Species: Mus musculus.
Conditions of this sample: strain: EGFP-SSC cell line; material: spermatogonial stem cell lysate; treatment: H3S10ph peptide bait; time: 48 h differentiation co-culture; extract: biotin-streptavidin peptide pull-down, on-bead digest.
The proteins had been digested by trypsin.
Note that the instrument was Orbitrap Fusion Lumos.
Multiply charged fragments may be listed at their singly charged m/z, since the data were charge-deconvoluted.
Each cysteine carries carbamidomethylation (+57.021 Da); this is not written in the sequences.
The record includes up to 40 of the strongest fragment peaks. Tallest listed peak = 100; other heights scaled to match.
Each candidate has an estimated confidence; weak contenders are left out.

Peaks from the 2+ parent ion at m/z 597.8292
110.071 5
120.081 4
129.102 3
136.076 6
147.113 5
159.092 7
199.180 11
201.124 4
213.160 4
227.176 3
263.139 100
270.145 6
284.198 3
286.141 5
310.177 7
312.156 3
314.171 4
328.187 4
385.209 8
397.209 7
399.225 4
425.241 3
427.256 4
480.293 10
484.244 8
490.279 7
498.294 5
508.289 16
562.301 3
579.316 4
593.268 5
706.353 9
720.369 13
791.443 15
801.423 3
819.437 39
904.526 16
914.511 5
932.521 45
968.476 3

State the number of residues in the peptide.
Peptide length = 11 residues.

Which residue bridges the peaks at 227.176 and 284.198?
The separation is 57.022, consistent with glycine (G) at residue mass 57.021.

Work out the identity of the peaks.
y2 263.14
b9 932.52
b8 819.44
b5 508.29
a9 904.53
a8 791.44
b7 720.37
a2 199.18
a5 480.29
b5-H2O 490.28
imm H 110.07
b9-H2O 914.51
DVL internal 328.19
imm F 120.08
VL internal 213.16
b8-H2O 801.42
PDV internal 312.16
PDVL internal 425.24
b3 284.20
b2 227.18

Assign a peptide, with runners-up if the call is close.
1. LIGSHPDVLPF (very strong)

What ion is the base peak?
The peak at m/z 263.139 belongs to y2, i.e. the last 2 residues (PF), charge 1+.

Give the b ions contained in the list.
b2, b3, b5, b7, b8 and b9.